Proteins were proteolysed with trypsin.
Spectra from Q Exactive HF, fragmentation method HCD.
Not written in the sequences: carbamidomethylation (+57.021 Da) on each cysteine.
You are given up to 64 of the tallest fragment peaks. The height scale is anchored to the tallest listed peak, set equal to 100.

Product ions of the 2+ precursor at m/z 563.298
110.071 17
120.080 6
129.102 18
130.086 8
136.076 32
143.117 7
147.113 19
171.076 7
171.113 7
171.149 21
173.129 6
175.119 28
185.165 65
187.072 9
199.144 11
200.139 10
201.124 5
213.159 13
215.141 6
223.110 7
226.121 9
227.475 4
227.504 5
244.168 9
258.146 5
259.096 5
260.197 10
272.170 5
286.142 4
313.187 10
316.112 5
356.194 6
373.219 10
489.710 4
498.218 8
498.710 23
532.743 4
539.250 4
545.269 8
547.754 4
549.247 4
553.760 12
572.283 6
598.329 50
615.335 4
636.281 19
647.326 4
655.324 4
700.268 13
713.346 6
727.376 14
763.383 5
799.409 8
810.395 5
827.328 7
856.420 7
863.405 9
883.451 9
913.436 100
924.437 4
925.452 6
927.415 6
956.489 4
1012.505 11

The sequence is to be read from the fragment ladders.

The precursor's neutral mass is 1124.581 Da, given m/z 563.298 and charge 2+.

y ions, from the C-terminus, starting at water plus a proton (19.018):
y1 175.119: +156.101 = R
y3 373.219: +198.100 = a gap that may be P + T (this step gives no order)
y5 598.329: +225.110 = a gap that may be P + Q (this step gives no order)
y6 727.376: +129.047 = E
y7 856.420: +129.044 = E
y8 913.436: +57.016 = G
y9 1012.505: +99.069 = V
What is left from the last y ion to MH+: 113.08 = L/I

So far the sequence reads LVGEE[gap 225.110][gap 198.100]R, with masses in place of the unread parts. Read L as L or I.

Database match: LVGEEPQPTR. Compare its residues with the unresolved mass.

225.110 = PQ (calculated 225.111)
198.100 = PT (calculated 198.100)
Calculated mass 1124.583 Da; observed 1124.581 Da.

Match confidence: 0.99
Ion assignments:
175.119,y1 +R
373.219,y3 +PT
598.329,y5 +PQ
727.376,y6 +E
856.420,y7 +E
913.436,y8 +G
1012.505,y9 +V
213.159,b2 +LV
356.194,y3-NH3
185.165,a2
286.142,internal VGE
316.112,internal GEE